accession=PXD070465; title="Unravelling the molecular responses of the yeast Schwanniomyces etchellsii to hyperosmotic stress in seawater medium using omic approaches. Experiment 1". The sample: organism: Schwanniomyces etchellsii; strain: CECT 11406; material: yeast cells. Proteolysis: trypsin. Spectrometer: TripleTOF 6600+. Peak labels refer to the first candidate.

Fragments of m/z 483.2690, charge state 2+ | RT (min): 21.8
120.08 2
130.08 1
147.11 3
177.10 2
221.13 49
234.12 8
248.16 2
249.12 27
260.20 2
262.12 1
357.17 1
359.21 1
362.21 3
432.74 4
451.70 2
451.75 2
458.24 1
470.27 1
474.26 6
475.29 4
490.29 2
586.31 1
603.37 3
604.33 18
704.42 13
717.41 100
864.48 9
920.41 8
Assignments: immonium F (120.08) | y1-NH3 (130.08) | y1 (147.11) | a2 (221.13) | y2 (248.16) | b2 (249.12) | y6 2+ (359.21) | b3 (362.21) | y7 2+ (432.74) | precursor-H2O 2+ (474.26) | y4 (475.29) | y5-H2O (586.31) | y5 (604.33) | y6 (717.41) | y7 (864.48)
Putative peptide: TFLENLTK
Match confidence: 99%
Not ruled out: -
Molecular formula: C44H72N10O14 | Share of listed intensity explained: 83% | Neutral mass: 964.523 Da | Order taken from the database: N5-L6